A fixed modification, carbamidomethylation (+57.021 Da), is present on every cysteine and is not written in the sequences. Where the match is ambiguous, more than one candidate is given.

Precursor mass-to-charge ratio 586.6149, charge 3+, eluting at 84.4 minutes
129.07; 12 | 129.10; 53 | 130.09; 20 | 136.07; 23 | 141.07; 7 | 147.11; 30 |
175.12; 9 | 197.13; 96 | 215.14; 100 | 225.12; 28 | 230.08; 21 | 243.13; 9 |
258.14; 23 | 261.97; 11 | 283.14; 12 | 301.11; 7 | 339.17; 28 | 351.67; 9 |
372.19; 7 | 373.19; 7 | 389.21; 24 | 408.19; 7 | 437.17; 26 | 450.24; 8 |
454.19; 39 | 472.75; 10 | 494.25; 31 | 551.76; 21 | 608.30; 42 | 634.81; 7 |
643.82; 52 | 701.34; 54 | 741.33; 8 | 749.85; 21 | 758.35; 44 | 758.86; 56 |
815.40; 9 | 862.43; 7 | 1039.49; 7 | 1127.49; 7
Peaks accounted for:
| m/z | ion |
|---|---|
| 147.11 | y1 +K |
| 389.21 | y3 +NQ |
| 351.67 | y6²⁺ +PTD |
| 494.25 | y8²⁺ +RE |
| 551.76 | y9²⁺ +D |
| 608.30 | y10²⁺ +L |
| 643.82 | y11²⁺ +A |
| 701.34 | y12²⁺ +D |
| 758.35 | y13²⁺ +N |
| 243.13 | b2 +EL |
| 129.10 | y1-H2O |
| 130.09 | y1-NH3 |
| 258.14 | y2-NH3 |
| 372.19 | y3-NH3 |
| 634.81 | y11-H2O²⁺ |
| 749.85 | y13-NH3²⁺ |
| 225.12 | b2-H2O |
| 339.17 | b3-H2O |
| 454.19 | b4-H2O |
| 215.14 | a2 |
| 230.08 | ND internal |
| 301.11 | NDA internal |
| 758.86 | y13²⁺ isotope |
Top candidate: ELNDALDREPTDNQK 99%
Modifications: none
Theoretical neutral mass: 1756.8228 Da
Precursor mass error: +0.1 ppm
Cleavages seen: 9 of 14
Measured neutral mass: 1756.823 Da
Stretches of unproven order: E1-L2, R8-E9, P10-D12, N13-Q14

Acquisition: This one is from Trichoplax sp. H2. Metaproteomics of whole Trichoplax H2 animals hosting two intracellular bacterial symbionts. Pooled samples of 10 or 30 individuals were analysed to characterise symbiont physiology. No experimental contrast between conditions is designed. Protease for the digest: trypsin. The fragmentation method was HCD, and the measurements were made on Q Exactive.